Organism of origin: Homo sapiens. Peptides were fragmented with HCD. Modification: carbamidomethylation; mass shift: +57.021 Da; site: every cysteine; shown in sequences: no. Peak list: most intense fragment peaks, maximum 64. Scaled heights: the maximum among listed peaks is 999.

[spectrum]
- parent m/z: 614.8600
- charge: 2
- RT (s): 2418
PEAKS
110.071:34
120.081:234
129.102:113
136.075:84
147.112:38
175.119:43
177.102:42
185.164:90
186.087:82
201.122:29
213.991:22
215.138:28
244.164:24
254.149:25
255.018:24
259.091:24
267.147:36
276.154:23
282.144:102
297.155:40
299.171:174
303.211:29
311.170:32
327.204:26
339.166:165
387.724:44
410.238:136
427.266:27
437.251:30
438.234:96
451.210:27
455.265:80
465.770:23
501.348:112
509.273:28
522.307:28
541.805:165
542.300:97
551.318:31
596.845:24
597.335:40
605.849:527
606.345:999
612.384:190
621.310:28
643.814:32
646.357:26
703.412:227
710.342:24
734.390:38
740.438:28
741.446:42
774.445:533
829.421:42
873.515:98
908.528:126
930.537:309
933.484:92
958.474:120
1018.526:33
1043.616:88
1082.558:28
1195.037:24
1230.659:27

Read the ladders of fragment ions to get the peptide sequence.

Precursor (2+) at m/z 614.8600: neutral mass 1227.705 Da.

y series, C-terminal residue first, counted from water plus a proton (19.018):
y1 147.112: +128.094 = K
y2 303.211: +156.099 = R
y4 501.348: +198.137 = a gap consistent with V + V
y6 703.412: +202.064 = a gap, perhaps A + M, or D + S
y7 774.445: +71.033 = A
y8 873.515: +99.070 = V
y9 930.537: +57.022 = G
y10 1043.616: +113.079 = L/I
Whole peptide (MH+) minus the last y ion: 185.10 = a gap, perhaps A + N, or G + K, or G + Q

Stepping through the b ions from the N-terminus, beginning from a proton (1.007):
b2 186.087: +185.080 = a gap, perhaps A + N, or G + Q
b3 299.171: +113.084 = L/I
b(n) 455.265: +156.094 = a gap, perhaps R, or G + V

Reading, N- to C-terminus: {185.080}LGVA{202.064}{198.137}RK (unresolved stretches are given as masses). L stands for leucine or isoleucine, which have the same mass.

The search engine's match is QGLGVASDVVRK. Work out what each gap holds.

185.080: QG, 185.080 by calculation
202.064: SD, 202.059 by calculation
198.137: VV, 198.137 by calculation
Total: 1227.694 Da calculated, 1227.705 Da from the precursor.

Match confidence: 90%
Assignments: [(129.102, "y1-H2O"), (147.112, "y1"), (186.087, "b2"), (282.144, "b3-NH3"), (299.171, "b3"), (303.211, "y2"), (327.204, "GLGV internal"), (339.166, "b4-NH3"), (387.724, "y7++"), (427.266, "a5"), (437.251, "b5-H2O"), (438.234, "b5-NH3"), (455.265, "b5"), (465.770, "y9++"), (501.348, "y4"), (509.273, "b6-NH3"), (522.307, "y10++"), (541.805, "b11++"), (605.849, "parent-H2O++"), (606.345, "parent-NH3++"), (703.412, "y6"), (710.342, "b8-H2O"), (774.445, "y7"), (873.515, "y8"), (930.537, "y9"), (1043.616, "y10")]